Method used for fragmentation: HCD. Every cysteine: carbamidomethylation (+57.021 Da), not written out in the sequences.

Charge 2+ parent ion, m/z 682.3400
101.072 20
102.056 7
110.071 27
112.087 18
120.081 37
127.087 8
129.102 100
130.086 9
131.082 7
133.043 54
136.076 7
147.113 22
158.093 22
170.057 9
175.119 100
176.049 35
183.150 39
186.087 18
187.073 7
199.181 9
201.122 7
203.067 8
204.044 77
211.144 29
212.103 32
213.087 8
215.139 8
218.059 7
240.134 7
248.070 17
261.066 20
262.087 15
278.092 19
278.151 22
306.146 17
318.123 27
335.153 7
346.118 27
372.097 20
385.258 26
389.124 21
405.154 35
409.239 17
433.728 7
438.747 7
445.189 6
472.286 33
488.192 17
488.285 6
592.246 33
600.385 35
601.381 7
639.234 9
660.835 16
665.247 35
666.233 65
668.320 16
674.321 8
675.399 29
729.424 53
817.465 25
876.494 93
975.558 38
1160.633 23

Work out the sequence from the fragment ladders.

The 2+ precursor at m/z 682.3400 corresponds to a neutral mass of 1362.665 Da.

The y series goes from the C-terminus, and its starting value is water plus a proton (19.018):
y1 175.119: +156.101 = R
y3 385.258: +210.139 = possibly L/I + P
y4 472.286: +87.028 = S
y5 600.385: +128.099 = K
y6 729.424: +129.039 = E
y7 876.494: +147.070 = F
y8 975.558: +99.064 = V
y10 1160.633: +185.075 = possibly A + N, or G + Q
From the final y ion to the full peptide (MH+): 203.04 = C(+57.02) with the terminal +43.01

b series read N-terminus first; origin at a proton (1.007):
b1 204.044: +203.037 = C(+57.02) with the terminal +43.01
b2 261.066: +57.022 = G
b3 389.124: +128.058 = Q
b4 488.192: +99.068 = V

Reading, N- to C-terminus: [Carbamyl]-CGQVFEKS[210.139]R (unresolved stretches are given as masses).

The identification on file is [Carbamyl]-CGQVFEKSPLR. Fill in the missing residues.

210.139: PL, 210.137 by calculation
Calculated mass 1362.671 Da; observed 1362.665 Da.

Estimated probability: 0.99
Ion assignments: 175.119 -> y1, 876.494 -> y7, 204.044 -> b1, 133.043 -> imm. C(cam), 729.424 -> y6, 183.150 -> int(PL-CO), 975.558 -> y8, 120.081 -> imm. F, 176.049 -> a1, 600.385 -> y5, 472.286 -> y4, 211.144 -> int(PL), 385.258 -> y3, 1160.633 -> y10, 158.093 -> y1-NH3, 389.124 -> b3, 261.066 -> b2, 101.072 -> imm. Q, 372.097 -> b3-NH3, 186.087 -> int(GQ), 112.087 -> imm. R-NH3, 488.192 -> b4, 102.056 -> imm. E, 438.747 -> y7++, 488.285 -> y8++